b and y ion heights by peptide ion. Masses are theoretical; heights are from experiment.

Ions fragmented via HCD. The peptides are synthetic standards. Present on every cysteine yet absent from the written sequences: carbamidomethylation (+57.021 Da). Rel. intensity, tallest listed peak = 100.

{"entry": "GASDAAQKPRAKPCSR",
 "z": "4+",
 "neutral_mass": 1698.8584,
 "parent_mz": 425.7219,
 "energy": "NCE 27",
 "msms": [[129.066, 10, "b2"], [433.575, 20, "y11^3+"], [457.254, 37, "y12^3+"], [495.597, 26, "y13^3+"], [524.607, 100, "y14^3+"], [550.311, 8, "y9^2+"], [614.341, 8, "y10^2+"], [649.859, 12, "y11^2+"], [685.378, 8, "y12^2+"]]}

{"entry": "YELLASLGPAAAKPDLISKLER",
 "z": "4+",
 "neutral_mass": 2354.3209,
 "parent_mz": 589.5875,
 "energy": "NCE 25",
 "msms": [[175.119, 1, "y1"], [293.113, 28, "b2"], [406.197, 13, "b3"], [417.246, 1, "y3"], [429.774, 2, "y7^2+"], [503.631, 5, "y14^3+"], [519.281, 4, "b4"], [522.638, 15, "y15^3+"], [535.814, 2, "y9^2+"], [560.333, 6, "y16^3+"], [589.344, 100, "y17^3+"], [590.318, 20, "b5"], [599.861, 1, "y10^2+"], [613.023, 34, "y18^3+"], [632.373, 2, "y5"], [635.380, 2, "y11^2+"], [650.718, 20, "y19^3+"], [670.898, 2, "y12^2+"], [677.350, 2, "b6"], [688.412, 22, "y20^3+"], [706.417, 1, "y13^2+"], [731.426, 2, "y21^3+"], [749.401, 1, "b15^2+"], [754.943, 11, "y14^2+"], [783.454, 17, "y15^2+"], [839.996, 3, "y16^2+"], [847.456, 1, "b8"], [883.512, 5, "y17^2+"], [919.031, 9, "y18^2+"], [975.573, 1, "y19^2+"], [1070.620, 1, "y9"]]}

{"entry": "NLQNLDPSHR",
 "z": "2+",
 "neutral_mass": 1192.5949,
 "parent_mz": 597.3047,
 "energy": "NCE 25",
 "msms": [[175.119, 29, "y1"], [228.134, 41, "b2"], [356.193, 20, "b3"], [470.236, 21, "b4"], [483.741, 29, "y8^2+"], [496.263, 100, "y4"], [540.283, 29, "y9^2+"], [611.290, 31, "y5"], [724.374, 12, "y6"], [838.417, 46, "y7"], [966.475, 45, "y8"]]}

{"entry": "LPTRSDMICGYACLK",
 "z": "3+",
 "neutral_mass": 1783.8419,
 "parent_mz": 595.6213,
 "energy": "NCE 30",
 "msms": [[147.113, 12, "y1"], [211.144, 2, "b2"], [260.197, 7, "y2"], [327.668, 1, "y5^2+"], [335.680, 10, "b6^2+"], [401.200, 14, "b7^2+"], [420.228, 15, "y3"], [436.194, 26, "y7^2+"], [457.742, 3, "b8^2+"], [491.265, 28, "y4"], [492.736, 1, "y8^2+"], [537.757, 1, "b9^2+"], [558.256, 7, "y9^2+"], [566.268, 1, "b10^2+"], [654.328, 14, "y5"], [670.352, 26, "b6"], [711.349, 74, "y6"], [737.336, 1, "y12^2+"], [787.860, 19, "y13^2+"], [801.392, 100, "b7"], [836.386, 64, "y14^2+"], [871.380, 83, "y7"], [914.476, 33, "b8"], [984.464, 7, "y8"], [1074.507, 3, "b9"], [1115.505, 2, "y9"], [1131.529, 3, "b10"]]}

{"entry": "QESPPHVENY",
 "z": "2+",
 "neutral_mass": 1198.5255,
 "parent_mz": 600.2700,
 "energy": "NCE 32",
 "msms": [[182.081, 76, "y1"], [258.108, 42, "b2"], [296.124, 40, "y2"], [338.656, 9, "b6^2+"], [345.140, 20, "b3"], [428.203, 8, "y7^2+"], [442.193, 5, "b4"], [509.733, 13, "b9^2+"], [524.235, 6, "y4"], [661.294, 30, "y5"], [676.305, 13, "b6"], [758.347, 86, "y6"], [775.373, 6, "b7"], [855.400, 100, "y7"], [904.416, 6, "b8"], [942.432, 53, "y8"], [1071.474, 5, "y9"]]}

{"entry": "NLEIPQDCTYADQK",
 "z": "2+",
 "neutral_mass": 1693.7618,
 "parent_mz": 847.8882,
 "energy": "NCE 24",
 "msms": [[147.113, 1, "y1"], [228.134, 60, "b2"], [275.171, 3, "y2"], [357.177, 68, "b3"], [390.198, 2, "y3"], [461.235, 3, "y4"], [470.261, 21, "b4"], [564.735, 1, "y9^2+"], [567.314, 1, "b5"], [613.261, 31, "y10^2+"], [624.299, 2, "y5"], [669.803, 8, "y11^2+"], [695.372, 1, "b6"], [725.346, 1, "y6"], [734.325, 1, "y12^2+"], [790.867, 1, "y13^2+"], [810.399, 1, "b7"], [885.377, 2, "y7"], [970.430, 1, "b8"], [1000.404, 3, "y8"], [1071.478, 1, "b9"], [1128.463, 2, "y9"], [1225.515, 100, "y10"], [1234.541, 1, "b10"], [1305.578, 1, "b11"], [1338.599, 9, "y11"], [1420.605, 1, "b12"], [1467.642, 4, "y12"], [1548.663, 1, "b13"]]}

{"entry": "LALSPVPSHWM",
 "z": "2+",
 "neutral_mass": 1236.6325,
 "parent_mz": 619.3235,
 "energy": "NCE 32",
 "msms": [[185.128, 45, "b2"], [298.213, 12, "b3"], [329.144, 1, "y5^2+"], [336.138, 3, "y2"], [385.245, 9, "b4"], [427.205, 6, "y7^2+"], [470.721, 3, "y8^2+"], [473.197, 15, "y3"], [560.229, 4, "y4"], [657.281, 100, "y5"], [756.350, 8, "y6"], [853.403, 36, "y7"], [940.435, 20, "y8"], [1053.519, 4, "y9"], [1124.556, 3, "y10"]]}

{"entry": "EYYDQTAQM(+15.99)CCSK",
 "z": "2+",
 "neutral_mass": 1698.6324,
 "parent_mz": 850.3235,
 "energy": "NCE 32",
 "msms": [[234.145, 31, "y2"], [293.113, 61, "b2"], [394.175, 41, "y3"], [554.206, 52, "y4"], [701.242, 60, "y5"], [829.300, 43, "y6"], [900.337, 100, "y7"], [1001.385, 53, "y8"], [1244.470, 29, "y10"], [1407.534, 27, "y11"]]}

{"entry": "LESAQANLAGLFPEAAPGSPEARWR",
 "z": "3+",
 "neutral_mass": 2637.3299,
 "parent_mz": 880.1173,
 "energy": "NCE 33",
 "msms": [[175.119, 25, "y1"], [243.134, 38, "b2"], [330.166, 16, "b3"], [528.273, 18, "y9^2+"], [529.262, 6, "b5"], [588.336, 6, "y4"], [599.310, 20, "y11^2+"], [712.357, 43, "y13^2+"], [785.892, 25, "y14^2+"], [827.426, 10, "b8"], [842.434, 8, "y15^2+"], [870.944, 76, "y16^2+"], [906.463, 100, "y17^2+"], [963.005, 42, "y18^2+"], [1020.026, 62, "y19^2+"], [1055.538, 99, "y9"], [1055.545, 99, "y20^2+"], [1119.574, 27, "y21^2+"], [1126.575, 9, "y10"], [1155.093, 14, "y22^2+"], [1198.609, 25, "y23^2+"], [1423.708, 8, "y13"]]}

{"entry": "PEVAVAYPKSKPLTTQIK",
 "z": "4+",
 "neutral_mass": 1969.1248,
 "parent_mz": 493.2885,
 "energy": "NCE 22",
 "msms": [[147.113, 10, "y1"], [227.103, 41, "b2"], [260.197, 2, "y2"], [326.171, 12, "b3"], [397.208, 7, "b4"], [400.747, 16, "y7^2+"], [414.259, 42, "y11^3+"], [423.240, 3, "b12^3+"], [460.934, 8, "b13^3+"], [468.613, 7, "y12^3+"], [489.303, 48, "y4"], [494.617, 4, "b14^3+"], [496.277, 11, "b5"], [525.315, 11, "y14^3+"], [548.994, 35, "y15^3+"], [567.314, 35, "b6"], [570.986, 6, "b16^3+"], [572.358, 6, "y10^2+"], [582.017, 100, "y16^3+"], [585.830, 8, "b11^2+"], [590.351, 17, "y5"], [608.680, 12, "b17^3+"], [620.885, 57, "y11^2+"], [625.031, 32, "y17^3+"], [702.417, 10, "y12^2+"], [703.435, 5, "y6"], [730.377, 8, "b7"], [737.935, 12, "y13^2+"], [787.469, 6, "y14^2+"], [822.988, 6, "y15^2+"]]}

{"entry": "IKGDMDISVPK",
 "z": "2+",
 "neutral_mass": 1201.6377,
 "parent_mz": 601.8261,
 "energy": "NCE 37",
 "msms": [[147.113, 17, "y1"], [242.186, 6, "b2"], [244.166, 100, "y2"], [299.208, 2, "b3"], [343.234, 6, "y3"], [414.235, 2, "b4"], [430.266, 6, "y4"], [543.350, 4, "y5"], [545.275, 12, "b5"], [545.284, 12, "y10^2+"], [658.377, 1, "y6"], [660.302, 10, "b6"], [773.386, 2, "b7"], [789.417, 3, "y7"], [860.418, 1, "b8"], [904.444, 1, "y8"], [959.487, 1, "b9"], [961.466, 18, "y9"]]}

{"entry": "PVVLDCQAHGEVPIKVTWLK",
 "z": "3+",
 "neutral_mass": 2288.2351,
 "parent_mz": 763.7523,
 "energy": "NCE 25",
 "msms": [[147.113, 15, "y1"], [197.128, 100, "b2"], [260.197, 7, "y2"], [296.197, 47, "b3"], [409.281, 12, "b4"], [446.276, 4, "y3"], [492.816, 15, "y8^2+"], [510.750, 3, "b9^2+"], [524.308, 10, "b5"], [539.261, 3, "b10^2+"], [542.350, 8, "y9^2+"], [547.324, 8, "y4"], [603.782, 14, "b11^2+"], [635.382, 5, "y11^2+"], [653.316, 23, "b12^2+"], [703.911, 4, "y12^2+"], [883.475, 15, "y15^2+"], [940.988, 29, "y16^2+"], [984.624, 22, "y8"], [997.530, 35, "y17^2+"], [1015.530, 7, "b18^2+"], [1047.064, 55, "y18^2+"], [1269.757, 6, "y11"], [1305.626, 5, "b12"]]}

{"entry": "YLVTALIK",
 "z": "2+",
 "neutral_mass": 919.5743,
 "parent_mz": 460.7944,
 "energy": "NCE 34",
 "msms": [[147.113, 37, "y1"], [260.197, 70, "y2"], [277.155, 65, "b2"], [373.281, 26, "y3"], [376.223, 1, "b3"], [444.318, 23, "y4"], [545.366, 54, "y5"], [644.434, 100, "y6"], [757.518, 22, "y7"]]}

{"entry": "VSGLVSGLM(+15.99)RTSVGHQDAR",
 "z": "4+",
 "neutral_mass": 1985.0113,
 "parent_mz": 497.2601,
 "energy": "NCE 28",
 "msms": [[175.119, 5, "y1"], [187.108, 45, "b2"], [244.129, 10, "b3"], [246.156, 49, "y2"], [313.654, 7, "y5^2+"], [342.165, 6, "y6^2+"], [357.213, 19, "b4"], [361.183, 3, "y3"], [391.699, 2, "y7^2+"], [481.909, 8, "y13^3+"], [489.242, 18, "y4"], [510.920, 56, "y14^3+"], [543.942, 81, "y15^3+"], [559.305, 2, "b11^2+"], [581.637, 22, "y16^3+"], [600.644, 75, "y17^3+"], [629.655, 80, "y18^3+"], [637.307, 8, "y11^2+"], [683.322, 8, "y6"], [693.849, 8, "y12^2+"], [722.360, 29, "y13^2+"], [765.876, 100, "y14^2+"], [815.410, 34, "y15^2+"], [871.952, 2, "y16^2+"]]}